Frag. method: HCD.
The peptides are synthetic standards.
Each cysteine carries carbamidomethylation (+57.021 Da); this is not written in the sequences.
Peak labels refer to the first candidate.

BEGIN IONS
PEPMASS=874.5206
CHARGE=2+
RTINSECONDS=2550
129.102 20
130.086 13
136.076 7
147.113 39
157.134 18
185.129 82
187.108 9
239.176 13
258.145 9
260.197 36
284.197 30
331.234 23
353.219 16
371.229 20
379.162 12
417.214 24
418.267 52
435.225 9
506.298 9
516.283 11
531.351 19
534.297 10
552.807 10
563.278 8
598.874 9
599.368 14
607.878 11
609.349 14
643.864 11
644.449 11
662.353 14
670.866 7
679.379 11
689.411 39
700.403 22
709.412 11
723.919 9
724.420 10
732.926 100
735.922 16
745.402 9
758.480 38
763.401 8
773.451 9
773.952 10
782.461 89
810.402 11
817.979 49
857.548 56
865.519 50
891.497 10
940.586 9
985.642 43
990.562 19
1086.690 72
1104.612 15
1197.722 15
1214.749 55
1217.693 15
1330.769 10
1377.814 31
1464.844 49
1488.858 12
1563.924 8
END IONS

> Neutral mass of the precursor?
Take the m/z, subtract 1.00728, multiply what remains by 2, and you get 1747.027 Da.

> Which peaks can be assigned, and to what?
y1-18 at 129.102, y1-17 at 130.086, immonium Y at 136.076, y1 at 147.113, a2 at 157.134, b2 at 185.129, internal VS at 187.108, internal AVS at 258.145, y2 at 260.197, b3 at 284.197, y3 at 331.234, b4-18 at 353.219, b4 at 371.229, internal SYQ at 379.162, y4 at 418.267, a5 at 506.298, b5-18 at 516.283, y5 at 531.351, b5 at 534.297, b10^2+ at 552.807, y11-18^2+ at 598.874, y11-17^2+ at 599.368, y11^2+ at 607.878, b11^2+ at 609.349, b6 at 662.353, y12^2+ at 689.411, b13-18^2+ at 700.403, b13^2+ at 709.412, y13-18^2+ at 723.919, y13-18^2+ isotope at 724.420, y13^2+ at 732.926, b14-18^2+ at 735.922, y7 at 758.480, b7 at 763.401, y14-18^2+ at 773.451, y14-17^2+ at 773.952, y14^2+ at 782.461, y15^2+ at 817.979, y8 at 857.548, precursor-18^2+ at 865.519, b8 at 891.497, y9 at 985.642, b9 at 990.562, y10 at 1086.690, b10 at 1104.612, y11-17 at 1197.722, y11 at 1214.749, b11 at 1217.693, b12 at 1330.769, y12 at 1377.814, y13 at 1464.844, b14 at 1488.858, y14 at 1563.924

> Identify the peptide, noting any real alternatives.
1. IAVSYQTKVNLLSAIK - 0.99